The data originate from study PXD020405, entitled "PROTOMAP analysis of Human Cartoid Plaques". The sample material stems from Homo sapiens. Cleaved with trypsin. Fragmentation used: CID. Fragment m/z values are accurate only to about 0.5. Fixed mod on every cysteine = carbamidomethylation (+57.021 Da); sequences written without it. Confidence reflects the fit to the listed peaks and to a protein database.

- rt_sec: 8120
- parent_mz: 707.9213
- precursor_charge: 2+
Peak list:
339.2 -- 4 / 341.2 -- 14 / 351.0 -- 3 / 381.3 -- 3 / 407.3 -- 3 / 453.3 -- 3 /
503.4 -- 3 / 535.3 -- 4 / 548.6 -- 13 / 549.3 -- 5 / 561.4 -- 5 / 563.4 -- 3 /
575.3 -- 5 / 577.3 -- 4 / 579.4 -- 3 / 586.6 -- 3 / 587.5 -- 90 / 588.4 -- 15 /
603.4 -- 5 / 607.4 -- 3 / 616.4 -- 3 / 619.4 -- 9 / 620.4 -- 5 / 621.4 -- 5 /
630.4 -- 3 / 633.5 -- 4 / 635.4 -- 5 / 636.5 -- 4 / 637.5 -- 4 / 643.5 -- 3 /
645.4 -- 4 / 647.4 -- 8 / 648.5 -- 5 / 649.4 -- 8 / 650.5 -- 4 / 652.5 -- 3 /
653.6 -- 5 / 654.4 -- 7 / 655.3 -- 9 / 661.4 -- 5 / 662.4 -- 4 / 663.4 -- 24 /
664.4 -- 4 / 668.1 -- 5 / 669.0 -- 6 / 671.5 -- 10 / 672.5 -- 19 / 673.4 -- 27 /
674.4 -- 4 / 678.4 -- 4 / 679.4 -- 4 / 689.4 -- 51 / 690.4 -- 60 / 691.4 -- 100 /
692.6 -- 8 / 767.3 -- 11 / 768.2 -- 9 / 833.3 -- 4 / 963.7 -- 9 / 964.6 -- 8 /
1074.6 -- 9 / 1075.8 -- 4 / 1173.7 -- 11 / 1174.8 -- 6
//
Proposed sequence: [+27.9949]-NVPLPVIAELPPK
Chance of being right: 85%
Modified residues: formylation on the N-terminus
Chemical formula: C67H111N15O18
Error: +3.5 ppm
Explained intensity: 23%
Precursor neutral mass: 1413.828 Da
Assignments: 341.2 = y3; 654.4 = y6; 963.7 = y9; 1173.7 = y11; 587.5 = y11++; 339.2 = b3; 549.3 = b5; 1074.6 = b10; 630.4 = b6-H2O; 1075.8 = b10 iso1; 1174.8 = y11 iso1